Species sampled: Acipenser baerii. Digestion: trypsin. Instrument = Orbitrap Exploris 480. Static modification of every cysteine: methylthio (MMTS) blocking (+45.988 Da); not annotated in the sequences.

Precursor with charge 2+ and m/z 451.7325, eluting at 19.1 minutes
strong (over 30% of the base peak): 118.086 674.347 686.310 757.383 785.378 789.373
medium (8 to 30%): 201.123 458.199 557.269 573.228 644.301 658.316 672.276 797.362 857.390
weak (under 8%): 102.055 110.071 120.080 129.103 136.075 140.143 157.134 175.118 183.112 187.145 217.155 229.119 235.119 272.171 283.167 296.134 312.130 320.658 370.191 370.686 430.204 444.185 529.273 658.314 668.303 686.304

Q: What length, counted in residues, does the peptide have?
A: Residue count: 8.

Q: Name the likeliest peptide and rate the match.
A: LDGRDEVV
Estimated probability: 98%

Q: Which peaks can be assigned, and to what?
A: imm E = 102.06, y1 = 118.09, a2 = 201.12, y2 = 217.16, b2 = 229.12, internal DGRD = 444.19, internal GRDE = 458.20, a5 = 529.27, b5 = 557.27, a6 = 658.32, b6-H2O = 668.30, y6 = 674.35, b6 = 686.31, a7 = 757.38, b7 = 785.38, y7 = 789.37